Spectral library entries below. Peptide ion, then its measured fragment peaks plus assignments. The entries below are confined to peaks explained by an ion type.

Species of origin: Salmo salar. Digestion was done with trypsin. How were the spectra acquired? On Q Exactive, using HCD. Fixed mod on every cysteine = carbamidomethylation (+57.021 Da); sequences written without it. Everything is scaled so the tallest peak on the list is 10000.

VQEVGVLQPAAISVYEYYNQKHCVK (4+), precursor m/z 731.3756
1035.505,"4841" y17++
951.453,"2498" y15++
915.943,"1986" y14++
859.901,"5200" y13++ M+1
859.400,"3564" y13++
766.347,"2391" y11++
612.335,"7944" b6+
543.261,"3149" y4+
513.266,"2479" b5+
406.212,"3218" y3+
357.176,"4829" b3+
353.219,"2460" internal PAAI
258.109,"3052" internal QE
242.149,"4946" internal LQ
240.134,"10000" internal PAA
228.134,"6685" b2+
211.108,"1879" b2-NH3+
201.123,"3508" internal IS
200.139,"1733" a2+
169.097,"6909" internal PA
147.113,"4829" y1+
141.102,"3816" internal PA-CO
136.076,"7671" immonium Y
130.086,"2639" y1-NH3+
129.102,"5874" y1-H2O+
101.071,"6240" immonium Q
Estimated probability: 99%

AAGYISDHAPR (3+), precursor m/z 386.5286
795.406,"2268" y7+
682.326,"6416" y6+
664.313,"637" y6-H2O+
595.291,"1458" y5+
508.250,"1677" y9++
480.267,"6646" y4+
479.738,"406" y8++
411.161,"803" internal SDHA
398.209,"2661" y7++
343.208,"2124" y3+
341.667,"3613" y6++
340.125,"592" internal SDH
332.661,"325" y6-H2O++
322.116,"375" internal SDH-H2O
298.149,"677" y5++
292.129,"723" internal AGY
272.171,"2910" y2+
255.146,"704" y2-NH3+
253.093,"394" internal DH
240.637,"1896" y4++
221.092,"2559" internal GY
209.103,"604" internal HA
201.122,"525" internal IS
200.101,"376" b3+
193.097,"6069" internal GY-CO
175.118,"1569" y1+
173.128,"289" internal IS-CO
143.081,"4307" b2+
136.076,"8916" immonium Y
115.087,"10000" a2+
110.071,"1151" immonium H
Estimated probability: 99%